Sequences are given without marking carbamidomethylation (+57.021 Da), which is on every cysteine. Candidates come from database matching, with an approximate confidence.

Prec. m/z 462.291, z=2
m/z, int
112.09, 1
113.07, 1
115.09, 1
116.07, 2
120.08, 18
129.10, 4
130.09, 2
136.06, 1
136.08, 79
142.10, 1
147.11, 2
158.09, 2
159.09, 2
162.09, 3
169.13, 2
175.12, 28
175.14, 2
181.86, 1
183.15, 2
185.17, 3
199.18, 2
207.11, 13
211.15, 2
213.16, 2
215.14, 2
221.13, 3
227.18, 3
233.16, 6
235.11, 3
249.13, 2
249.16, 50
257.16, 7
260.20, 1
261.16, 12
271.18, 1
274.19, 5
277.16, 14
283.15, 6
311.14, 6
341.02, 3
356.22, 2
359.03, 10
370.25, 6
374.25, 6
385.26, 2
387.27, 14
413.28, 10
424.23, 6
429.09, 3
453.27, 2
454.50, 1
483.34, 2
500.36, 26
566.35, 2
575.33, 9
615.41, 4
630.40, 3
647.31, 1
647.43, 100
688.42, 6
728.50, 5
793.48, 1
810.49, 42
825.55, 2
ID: IYFLLVR, probability 99%
Chemical formula: C47H74N10O9
Order taken from the database: none
What each peak is:
y5+ 647.43
immonium Y 136.08
a2+ 249.16
y6+ 810.49
y1+ 175.12
y4+ 500.36
immonium F 120.08
b2+ 277.16
y3+ 387.27
FL internal 261.16
y2-NH3+ 257.16
y3-NH3+ 370.25
FL-CO internal 233.16
FLL internal 374.25
YF-CO internal 283.15
YF internal 311.14
b3+ 424.23
y2+ 274.19
y5-NH3+ 630.40
LV-CO internal 185.17
LL internal 227.18
y1-NH3+ 158.09
LV internal 213.16
LL-CO internal 199.18
immonium R-NH3 112.09

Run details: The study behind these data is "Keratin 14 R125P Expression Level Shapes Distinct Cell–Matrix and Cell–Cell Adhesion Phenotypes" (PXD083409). Biological source: Homo sapiens. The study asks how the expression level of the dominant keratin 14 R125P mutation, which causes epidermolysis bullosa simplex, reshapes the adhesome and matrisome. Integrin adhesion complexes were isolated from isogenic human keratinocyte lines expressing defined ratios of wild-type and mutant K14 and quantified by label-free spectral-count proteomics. Sample conditions: material: integrin adhesion complexes from keratinocytes; time: 72 h culture; extract: DTBP-crosslinked integrin adhesion complex isolation, in-gel trypsin digestion. Proteins were subjected to digestion with trypsin. MS instrument: Q Exactive HF.